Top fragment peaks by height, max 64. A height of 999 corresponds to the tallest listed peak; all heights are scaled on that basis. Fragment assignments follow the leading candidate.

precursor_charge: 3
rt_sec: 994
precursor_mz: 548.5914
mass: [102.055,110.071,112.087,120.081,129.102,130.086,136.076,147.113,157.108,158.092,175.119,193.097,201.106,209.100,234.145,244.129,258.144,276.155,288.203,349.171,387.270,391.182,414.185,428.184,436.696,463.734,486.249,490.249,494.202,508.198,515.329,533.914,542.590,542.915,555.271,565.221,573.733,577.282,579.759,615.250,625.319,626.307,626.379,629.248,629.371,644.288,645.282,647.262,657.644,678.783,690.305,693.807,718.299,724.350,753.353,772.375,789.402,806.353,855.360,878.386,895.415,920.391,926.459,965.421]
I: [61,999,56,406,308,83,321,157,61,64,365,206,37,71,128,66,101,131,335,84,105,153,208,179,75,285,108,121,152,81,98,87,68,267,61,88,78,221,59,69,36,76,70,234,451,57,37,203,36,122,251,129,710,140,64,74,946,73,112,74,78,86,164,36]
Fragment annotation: nothing assigned
Possible sequences: no reliable match

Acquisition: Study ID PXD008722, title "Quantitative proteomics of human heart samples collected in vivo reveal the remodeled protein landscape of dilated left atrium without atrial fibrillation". Sample species: Homo sapiens. Experimental condition: material: right atrium biopsy; clinical group: mitral valve regurgitation; fraction: 6. Cleavage enzyme: trypsin. Spectra were acquired by HCD fragmentation; the instrument was Q Exactive.